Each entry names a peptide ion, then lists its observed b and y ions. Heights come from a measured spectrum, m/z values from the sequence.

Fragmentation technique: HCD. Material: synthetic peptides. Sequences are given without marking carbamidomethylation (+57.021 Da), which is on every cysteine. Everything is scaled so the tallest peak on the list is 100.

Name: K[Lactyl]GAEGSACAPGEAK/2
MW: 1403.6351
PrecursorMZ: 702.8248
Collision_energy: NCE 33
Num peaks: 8
147.113 100 y1
218.150 15 y2
258.145 23 b2
329.182 66 b3
501.267 10 y5
572.304 14 y6
732.334 16 y7
947.425 44 y10

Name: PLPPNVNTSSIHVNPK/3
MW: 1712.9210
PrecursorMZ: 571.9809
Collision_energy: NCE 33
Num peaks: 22
147.113 71 y1
211.144 59 b2
244.166 55 y2
297.672 33 y5^2+
358.208 42 y3
397.730 5 y7^2+
441.246 6 y8^2+
457.277 36 y4
548.791 11 y10^2+
594.336 50 y5
598.325 8 y11^2+
655.347 7 y12^2+
703.873 53 y13^2+
707.420 12 y6
752.399 100 y14^2+
794.452 15 y7
881.484 20 y8
982.532 16 y9
1096.575 22 y10
1195.643 6 y11
1309.686 8 y12
1406.739 7 y13

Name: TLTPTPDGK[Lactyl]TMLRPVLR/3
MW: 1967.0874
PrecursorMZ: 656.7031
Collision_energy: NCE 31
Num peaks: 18
175.119 20 y1
215.139 52 b2
316.187 11 b3
484.324 4 y4
492.256 2 b9^2+
493.302 1 y8^2+
514.287 5 b5
593.360 2 y9^2+
621.871 32 y10^2+
640.425 1 y5
679.385 10 y11^2+
727.911 85 y12^2+
778.435 17 y13^2+
826.961 100 y14^2+
877.485 22 y15^2+
884.550 2 y7
934.027 1 y16^2+
983.504 1 b9

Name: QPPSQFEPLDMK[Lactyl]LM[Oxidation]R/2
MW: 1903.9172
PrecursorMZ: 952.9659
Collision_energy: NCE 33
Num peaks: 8
175.119 97 y1
226.119 14 b2
635.354 16 y4
766.395 36 y5
881.422 27 y6
1091.559 100 y8
1220.601 65 y9
1367.670 27 y10

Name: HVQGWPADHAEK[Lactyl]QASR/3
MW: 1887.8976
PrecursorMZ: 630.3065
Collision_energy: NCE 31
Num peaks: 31
175.119 24 y1
237.135 100 b2
262.151 8 y2
304.651 6 b5^2+
333.188 11 y3
353.177 1 b6^2+
365.193 6 b3
422.215 6 b4
461.247 5 y4
499.754 28 y8^2+
514.738 14 b9^2+
550.257 3 b10^2+
557.268 21 y9^2+
592.786 2 y10^2+
608.294 28 b5
614.778 5 b11^2+
641.313 46 y11^2+
661.363 21 y5
714.836 3 b12^2+
734.352 14 y12^2+
762.863 13 y13^2+
776.384 1 b7
790.405 25 y6
826.892 32 y14^2+
861.442 32 y7
876.427 17 y15^2+
891.411 24 b8
998.501 14 y8
1113.528 10 y9
1184.565 6 y10
1281.618 27 y11

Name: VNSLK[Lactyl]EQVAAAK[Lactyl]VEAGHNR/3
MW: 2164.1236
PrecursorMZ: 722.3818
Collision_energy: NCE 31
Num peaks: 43
145.085 1 y2^2+
175.119 100 y1
213.614 1 y3^2+
214.119 66 b2
242.125 1 y4^2+
277.643 1 y5^2+
289.162 17 y2
301.151 52 b3
342.165 5 y6^2+
391.699 13 y7^2+
426.221 17 y3
483.242 42 y4
485.764 12 b8^2+
491.757 10 y8^2+
521.282 8 b9^2+
527.275 3 y9^2+
554.279 43 y5
562.794 20 y10^2+
592.320 2 b11^2+
598.313 17 y11^2+
614.351 9 b5
647.847 15 y12^2+
683.322 70 y6
692.378 2 b12^2+
711.876 4 y13^2+
776.397 27 y14^2+
782.390 64 y7
870.462 1 b16^2+
871.452 9 b7
876.455 53 y15^2+
932.997 6 y16^2+
970.520 9 b8
976.513 3 y17^2+
982.506 43 y8
1033.535 2 y18^2+
1053.544 34 y9
1112.595 4 b10
1124.581 43 y10
1183.632 11 b11
1195.618 47 y11
1294.686 18 y12
1422.745 6 y13
1551.787 4 y14

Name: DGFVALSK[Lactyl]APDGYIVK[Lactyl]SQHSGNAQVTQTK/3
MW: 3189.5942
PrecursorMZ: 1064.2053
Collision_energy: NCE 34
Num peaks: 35
147.113 12 y1
173.056 4 b2
248.160 16 y2
320.124 96 b3
376.219 11 y3
419.193 31 b4
477.267 46 y4
490.230 47 b5
576.335 18 y5
585.797 5 y11^2+
603.314 11 b6
690.346 5 b7
693.342 4 y13^2+
704.394 10 y6
775.431 8 y7
793.400 6 y14^2+
842.934 8 y15^2+
890.462 6 b8
899.476 10 y16^2+
946.495 21 y9
981.008 5 y17^2+
1009.519 24 y18^2+
1033.527 40 y10
1115.559 100 y20^2+
1151.077 39 y21^2+
1151.571 50 b21^2+
1170.586 30 y11
1251.135 7 y22^2+
1294.651 24 y23^2+
1298.645 5 y12
1351.193 5 y24^2+
1385.677 51 y13
1585.793 32 y14
1684.861 24 y15
1797.945 7 y16

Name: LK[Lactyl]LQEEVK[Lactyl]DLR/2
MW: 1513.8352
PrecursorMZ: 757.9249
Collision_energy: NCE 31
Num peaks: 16
175.119 41 y1
288.203 53 y2
314.207 89 b2
403.230 27 y3
416.232 4 y6^2+
427.292 23 b3
603.346 24 y4
684.393 5 b5
701.383 16 y10^2+
702.414 32 y5
813.435 3 b6
831.457 22 y6
960.500 14 y7
1088.558 60 y8
1201.642 100 y9
1401.758 3 y10

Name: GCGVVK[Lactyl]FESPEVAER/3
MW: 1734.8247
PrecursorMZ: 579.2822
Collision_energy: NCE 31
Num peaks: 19
175.119 61 y1
237.637 4 y4^2+
275.081 30 b3
304.162 9 y2
350.685 75 y6^2+
374.149 20 b4
375.199 31 y3
394.201 28 y7^2+
410.705 3 b7^2+
473.218 3 b5
474.267 71 y4
603.310 46 y5
673.334 7 b6
681.324 4 b12^2+
681.849 4 y11^2+
700.362 100 y6
787.394 60 y7
916.437 38 y8
1063.505 29 y9

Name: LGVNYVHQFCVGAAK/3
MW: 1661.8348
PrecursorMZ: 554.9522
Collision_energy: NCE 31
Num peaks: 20
145.097 4 y3^2+
147.113 100 y1
171.113 81 b2
218.150 78 y2
270.181 2 b3
289.187 8 y3
303.157 3 y6^2+
346.208 42 y4
384.224 12 b4
456.240 48 b8^2+
509.250 55 y9^2+
547.287 51 b5
558.785 24 y10^2+
605.308 32 y6
697.338 80 y12^2+
746.872 63 y13^2+
752.376 78 y7
775.383 60 y14^2+
880.435 41 y8
1017.493 59 y9

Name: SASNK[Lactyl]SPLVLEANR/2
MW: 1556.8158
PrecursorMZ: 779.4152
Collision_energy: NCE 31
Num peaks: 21
159.076 10 b2
175.119 100 y1
246.108 7 b3
289.162 4 y2
360.151 3 b4
360.199 6 y3
456.269 4 y8^2+
489.242 10 y4
535.298 4 b10^2+
560.267 4 b5
602.326 17 y5
647.299 18 b6
656.865 3 y11^2+
701.394 11 y6
814.478 2 y7
911.531 46 y8
998.563 40 y9
1198.679 3 y10
1312.722 1 y11
1399.754 1 y12
1470.791 1 y13

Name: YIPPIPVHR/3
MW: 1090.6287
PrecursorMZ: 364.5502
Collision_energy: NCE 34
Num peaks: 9
175.119 100 y1
254.653 9 y4^2+
277.155 5 b2
312.178 11 y2
408.248 4 y7^2+
411.246 7 y3
508.299 88 y4
621.383 7 y5
718.436 33 y6

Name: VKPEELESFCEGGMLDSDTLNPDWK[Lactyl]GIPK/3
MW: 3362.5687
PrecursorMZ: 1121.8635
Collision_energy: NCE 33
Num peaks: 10
147.113 19 y1
228.171 9 b2
244.166 100 y2
414.271 21 y4
800.466 33 y6
825.435 11 b7
912.467 12 b8
1012.546 98 y8
1126.589 45 y9
1239.673 15 y10